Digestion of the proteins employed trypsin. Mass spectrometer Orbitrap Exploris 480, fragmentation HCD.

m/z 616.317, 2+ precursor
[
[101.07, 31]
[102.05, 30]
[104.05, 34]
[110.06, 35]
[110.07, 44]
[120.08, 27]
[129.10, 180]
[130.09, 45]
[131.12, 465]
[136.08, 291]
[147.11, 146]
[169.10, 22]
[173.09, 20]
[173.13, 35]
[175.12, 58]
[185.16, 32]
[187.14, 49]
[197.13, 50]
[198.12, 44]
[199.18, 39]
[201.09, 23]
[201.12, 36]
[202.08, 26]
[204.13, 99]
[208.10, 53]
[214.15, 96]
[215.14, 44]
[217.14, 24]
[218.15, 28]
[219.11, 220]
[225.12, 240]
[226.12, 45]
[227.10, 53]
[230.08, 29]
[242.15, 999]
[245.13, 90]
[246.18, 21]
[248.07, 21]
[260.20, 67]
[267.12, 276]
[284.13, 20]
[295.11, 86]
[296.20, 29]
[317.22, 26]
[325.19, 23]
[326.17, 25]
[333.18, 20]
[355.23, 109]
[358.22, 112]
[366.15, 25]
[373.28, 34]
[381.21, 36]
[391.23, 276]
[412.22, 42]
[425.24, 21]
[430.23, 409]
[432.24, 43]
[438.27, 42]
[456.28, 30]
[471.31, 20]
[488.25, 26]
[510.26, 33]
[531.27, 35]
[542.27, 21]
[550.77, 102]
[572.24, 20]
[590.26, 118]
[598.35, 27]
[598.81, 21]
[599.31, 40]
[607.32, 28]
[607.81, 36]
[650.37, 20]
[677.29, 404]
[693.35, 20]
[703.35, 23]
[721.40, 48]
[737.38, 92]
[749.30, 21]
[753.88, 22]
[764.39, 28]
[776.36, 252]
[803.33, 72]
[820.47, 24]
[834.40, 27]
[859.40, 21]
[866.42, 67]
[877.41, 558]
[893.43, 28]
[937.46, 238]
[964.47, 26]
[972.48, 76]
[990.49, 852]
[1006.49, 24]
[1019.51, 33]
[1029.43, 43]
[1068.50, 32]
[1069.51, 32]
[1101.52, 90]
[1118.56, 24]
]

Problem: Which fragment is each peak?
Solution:
- y1 +K, 147.11
- y2 +G, 204.13
- y3 +E, 333.18
- y4 +P, 430.23
- y5 +C[Carbamidomethyl], 590.26
- y6 +S, 677.29
- y7 +V, 776.36
- y8 +T, 877.41
- y9 +L, 990.49
- b2 +LQ, 242.15
- b3 +L, 355.23
- b4 +T, 456.28
- y1-18, 129.10
- y1-17, 130.09
- y4-18, 412.22
- y5-18, 572.24
- y8-18, 859.40
- y9-18, 972.48
- y10-17, 1101.52
- y10-18^2+, 550.77
- b2-17, 225.12
- b4-18, 438.27
- b10-17, 1068.50
- a2, 214.15
- TV-28 internal, 173.13
- LT-28 internal, 187.14
- LT-18 internal, 197.13
- TV internal, 201.12
- LT internal, 215.14
- PE internal, 227.10
- SC[Carbamidomethyl] internal, 248.07
- PEG internal, 284.13
- imm Q, 101.07
- imm E, 102.05
- b10-17 13C, 1069.51

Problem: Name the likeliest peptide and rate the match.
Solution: LQLTVSC[Carbamidomethyl]PEGK (0.90)

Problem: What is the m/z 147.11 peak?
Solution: Ion: y1. m/z: 147.11. Corresponds to the last residue (K), charge 1+.

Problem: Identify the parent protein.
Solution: Alpha-galactosidase (HMPREF2531_05070, A0A139KNK3, Bacteroides intestinalis), residues 45 to 55 (not unique: other genes encoding it, 7).

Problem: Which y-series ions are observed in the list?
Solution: y1, y2, y3, y4, y5, y6, y7, y8 and y9.

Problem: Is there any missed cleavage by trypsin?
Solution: No site was missed.